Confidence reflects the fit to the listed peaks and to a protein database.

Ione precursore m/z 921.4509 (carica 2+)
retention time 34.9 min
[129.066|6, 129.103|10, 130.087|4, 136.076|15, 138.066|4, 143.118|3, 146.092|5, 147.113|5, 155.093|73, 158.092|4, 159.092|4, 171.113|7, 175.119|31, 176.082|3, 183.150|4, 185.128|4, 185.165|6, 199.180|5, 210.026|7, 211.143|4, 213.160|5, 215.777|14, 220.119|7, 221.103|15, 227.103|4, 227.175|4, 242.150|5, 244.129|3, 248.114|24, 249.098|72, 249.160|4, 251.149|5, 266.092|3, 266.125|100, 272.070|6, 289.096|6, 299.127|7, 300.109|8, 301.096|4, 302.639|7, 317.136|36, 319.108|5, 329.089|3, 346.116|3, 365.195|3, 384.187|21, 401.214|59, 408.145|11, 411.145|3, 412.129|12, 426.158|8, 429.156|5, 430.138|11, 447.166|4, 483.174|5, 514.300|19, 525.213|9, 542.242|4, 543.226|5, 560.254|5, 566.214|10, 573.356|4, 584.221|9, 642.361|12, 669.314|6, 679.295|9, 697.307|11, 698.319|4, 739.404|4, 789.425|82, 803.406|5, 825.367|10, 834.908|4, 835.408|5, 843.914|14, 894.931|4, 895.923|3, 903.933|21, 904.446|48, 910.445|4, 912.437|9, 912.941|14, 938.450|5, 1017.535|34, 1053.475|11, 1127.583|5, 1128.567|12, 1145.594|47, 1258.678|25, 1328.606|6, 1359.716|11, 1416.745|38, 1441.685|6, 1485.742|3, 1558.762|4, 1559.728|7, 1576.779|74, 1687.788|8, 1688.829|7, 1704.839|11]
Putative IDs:
- HQC[Carbamidomethyl]GTIQLDFQLPER | 99%
Modifications: carbamidomethylation on C3
Error: -1.0 ppm
Backbone bonds with an ion: 13 of 14
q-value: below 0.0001
Protein's organism: Echinococcus multilocularis
Residues whose order the peaks leave open: P13-E14
Peak annotations:
| m/z | ion |
|---|---|
| 175.119 | y1+ |
| 401.214 | y3+ |
| 514.300 | y4+ |
| 642.361 | y5+ |
| 789.425 | y6+ |
| 904.446 | y7+ |
| 1017.535 | y8+ |
| 1145.594 | y9+ |
| 1258.678 | y10+ |
| 1359.716 | y11+ |
| 1416.745 | y12+ |
| 1576.779 | y13+ |
| 1704.839 | y14+ |
| 266.125 | b2+ |
| 426.158 | b3+ |
| 483.174 | b4+ |
| 584.221 | b5+ |
| 697.307 | b6+ |
| 825.367 | b7+ |
| 938.450 | b8+ |
| 1053.475 | b9+ |
| 1328.606 | b11+ |
| 1441.685 | b12+ |
| 158.092 | y1-NH3+ |
| 384.187 | y3-NH3+ |
| 1127.583 | y9-H2O+ |
| 1128.567 | y9-NH3+ |
| 1558.762 | y13-H2O+ |
| 843.914 | y14-H2O++ |
| 248.114 | b2-H2O+ |
| 249.098 | b2-NH3+ |
| 408.145 | b3-H2O+ |
| 566.214 | b5-H2O+ |
| 679.295 | b6-H2O+ |
| 669.314 | a6+ |
| 912.437 | p-H2O++ |
| 912.941 | p-NH3++ |
| 183.150 | LP-CO internal |
| 211.143 | LP internal |
| 227.103 | PE internal |
| 242.150 | IQ internal |
| 289.096 | QC[Carbamidomethyl] internal |
| 301.096 | C[Carbamidomethyl]GT-H2O internal |
| 319.108 | C[Carbamidomethyl]GT internal |
| 346.116 | QC[Carbamidomethyl]G internal |
| 447.166 | QC[Carbamidomethyl]GT internal |

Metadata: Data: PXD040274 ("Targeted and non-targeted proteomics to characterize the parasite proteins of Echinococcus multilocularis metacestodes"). The sample under study is from Echinococcus multilocularis. Sample details: material: metacestode vesicle tissue; method: nanoLC C18, Q Exactive, data-dependent label-free. Digested with trypsin. Precursor fragmentation: HCD.